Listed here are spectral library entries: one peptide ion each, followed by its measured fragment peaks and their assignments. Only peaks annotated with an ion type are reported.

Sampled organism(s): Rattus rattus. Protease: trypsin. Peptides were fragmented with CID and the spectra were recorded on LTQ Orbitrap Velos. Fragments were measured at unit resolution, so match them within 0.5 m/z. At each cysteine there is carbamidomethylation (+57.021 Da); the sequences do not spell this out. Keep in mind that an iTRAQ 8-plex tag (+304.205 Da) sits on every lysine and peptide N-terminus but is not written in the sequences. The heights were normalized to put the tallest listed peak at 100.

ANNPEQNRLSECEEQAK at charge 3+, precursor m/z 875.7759
-----
* 376.4   42 b(1)
* 451.4   61 y(1)
* 490.3   42 b(2)
* 522.3   28 y(2)
* 587.3   18 b(3)-NH3
* 604.4   100 b(3)
* 605.3   31 b(3) isotope
* 633.5   40 y(3)-NH3
* 650.5   16 y(3)
* 671.6   19 b(9) 2+
* 779.6   93 b(11) 2+ or y(4)
* 830.5   60 b(5)
* 831.6   21 b(5) isotope
* 924.2   48 b(13) 2+
* 988.6   64 b(14) 2+
* 1011.4   52 y(14) 2+
* 1051.6   25 y(6)-NH3
* 1052.8   76 b(15) 2+
* 1068.6   57 y(6) or y(15) 2+
* 1088.3   66 b(16) 2+
* 1125.8   66 y(16) 2+
-----
Certainty: very high